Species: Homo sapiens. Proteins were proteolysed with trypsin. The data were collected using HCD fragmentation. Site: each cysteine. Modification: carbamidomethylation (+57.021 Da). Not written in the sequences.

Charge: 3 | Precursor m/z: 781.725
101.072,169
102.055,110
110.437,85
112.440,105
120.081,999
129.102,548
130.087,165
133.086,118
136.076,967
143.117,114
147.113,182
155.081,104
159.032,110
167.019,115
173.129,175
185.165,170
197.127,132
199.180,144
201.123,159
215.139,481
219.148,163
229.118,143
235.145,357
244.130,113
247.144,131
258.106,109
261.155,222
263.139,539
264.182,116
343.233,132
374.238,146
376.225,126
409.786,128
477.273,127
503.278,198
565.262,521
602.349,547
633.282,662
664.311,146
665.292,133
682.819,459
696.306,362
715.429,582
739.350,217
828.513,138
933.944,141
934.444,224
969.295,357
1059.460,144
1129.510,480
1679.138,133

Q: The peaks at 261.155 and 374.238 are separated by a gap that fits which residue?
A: The spacing comes out at 113.083. That corresponds to leucine or isoleucine (L/I), residue mass 113.084.

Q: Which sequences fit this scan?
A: VYLTPDGTSSEYDSILVEINK
How sure: 99%

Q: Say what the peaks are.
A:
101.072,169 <n/a>
102.055,110 <imm E>
110.437,85 <n/a>
112.440,105 <n/a>
120.081,999 <n/a>
129.102,548 <y_1-H2O>
130.087,165 <y_1-NH3>
133.086,118 <n/a>
136.076,967 <imm Y>
143.117,114 <n/a>
147.113,182 <y_1>
155.081,104 <n/a>
159.032,110 <n/a>
167.019,115 <n/a>
173.129,175 <n/a>
185.165,170 <n/a>
197.127,132 <n/a>
199.180,144 <n/a>
201.123,159 <n/a>
215.139,481 <n/a>
219.148,163 <n/a>
229.118,143 <n/a>
235.145,357 <a_2>
244.130,113 <y_2-NH3>
247.144,131 <n/a>
258.106,109 <n/a>
261.155,222 <y_2>
263.139,539 <b_2>
264.182,116 <n/a>
343.233,132 <n/a>
374.238,146 <y_3>
376.225,126 <b_3>
409.786,128 <n/a>
477.273,127 <b_4>
503.278,198 <y_4>
565.262,521 <n/a>
602.349,547 <y_5>
633.282,662 <n/a>
664.311,146 <n/a>
665.292,133 <n/a>
682.819,459 <n/a>
696.306,362 <n/a>
715.429,582 <y_6>
739.350,217 <n/a>
828.513,138 <y_7>
933.944,141 <y_17++>
934.444,224 <b_9>
969.295,357 <n/a>
1059.460,144 <n/a>
1129.510,480 <n/a>
1679.138,133 <n/a>

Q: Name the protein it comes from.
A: Plexin-B2 (PLXNB2, O15031), residues 418 to 438.

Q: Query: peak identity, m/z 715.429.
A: Peak m/z 715.429 -> y_6: the last 6 residues (LVEINK), charge 1+.